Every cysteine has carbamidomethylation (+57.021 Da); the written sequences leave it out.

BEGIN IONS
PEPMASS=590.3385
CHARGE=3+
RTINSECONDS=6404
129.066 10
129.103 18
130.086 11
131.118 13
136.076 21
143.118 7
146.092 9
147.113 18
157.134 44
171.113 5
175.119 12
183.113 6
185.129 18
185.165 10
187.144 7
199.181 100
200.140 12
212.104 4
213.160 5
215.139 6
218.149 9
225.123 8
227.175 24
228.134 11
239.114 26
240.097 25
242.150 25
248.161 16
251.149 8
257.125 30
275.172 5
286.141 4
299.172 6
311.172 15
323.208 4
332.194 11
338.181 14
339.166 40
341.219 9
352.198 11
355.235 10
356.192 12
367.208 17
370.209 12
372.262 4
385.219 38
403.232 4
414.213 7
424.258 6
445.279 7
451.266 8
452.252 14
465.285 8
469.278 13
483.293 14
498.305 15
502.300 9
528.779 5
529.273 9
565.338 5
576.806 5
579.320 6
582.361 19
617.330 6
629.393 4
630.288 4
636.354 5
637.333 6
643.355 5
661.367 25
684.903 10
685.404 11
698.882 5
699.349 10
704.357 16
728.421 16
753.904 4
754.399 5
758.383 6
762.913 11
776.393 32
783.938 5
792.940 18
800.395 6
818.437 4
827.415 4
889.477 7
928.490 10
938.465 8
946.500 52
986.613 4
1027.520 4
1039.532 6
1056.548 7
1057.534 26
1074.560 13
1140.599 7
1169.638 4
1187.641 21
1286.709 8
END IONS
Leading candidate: IIQQVLQGLDYLHTK
Est. probability: 0.99
Modifications: none | Elemental formula: C81H133N21O23 | Theoretical neutral mass: 1767.9883 Da | Mass error: +3.0 ppm | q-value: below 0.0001 | From protein: SRSF protein kinase 1 (Srpk1, O70551) | Residues: 192-206 | Observed mass: 1767.994 Da
Peak identities: 129.10 (y1-H2O); 130.09 (y1-NH3); 136.08 (immonium Y); 143.12 (internal GL-CO); 147.11 (y1); 171.11 (internal GL); 185.17 (internal VL-CO); 199.18 (a2); 200.14 (internal QV-CO); 213.16 (internal VL); 227.18 (b2); 228.13 (internal QV); 239.11 (internal HT); 242.15 (internal IQ); 248.16 (y2); 251.15 (internal LH); 257.13 (internal QQ); 286.14 (internal GLD); 299.17 (internal LQG); 341.22 (internal QVL); 352.20 (internal LHT); 355.24 (b3); 356.19 (internal QQV); 367.21 (y3-H2O); 370.21 (internal IQQ); 385.22 (y3); 414.21 (internal YLH); 465.29 (b4-H2O); 469.28 (internal IQQV); 483.29 (b4); 498.31 (y4); 528.78 (y9-H2O++); 529.27 (y9-NH3++); 565.34 (b5-NH3); 582.36 (b5); 643.36 (y5-H2O); 661.37 (y5); 698.88 (y12-H2O++); 758.38 (y6-H2O); 762.91 (y13-H2O++); 776.39 (y6); 889.48 (y7); 928.49 (y8-H2O); 946.50 (y8); 1056.55 (y9-H2O); 1057.53 (y9-NH3); 1074.56 (y9); 1169.64 (y10-H2O); 1187.64 (y10); 1286.71 (y11)

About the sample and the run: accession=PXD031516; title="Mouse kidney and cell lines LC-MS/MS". The biological material was derived from Mus musculus. Sample conditions: genotype: wild type. Protein digestion was performed with trypsin. Fragmentation method: HCD.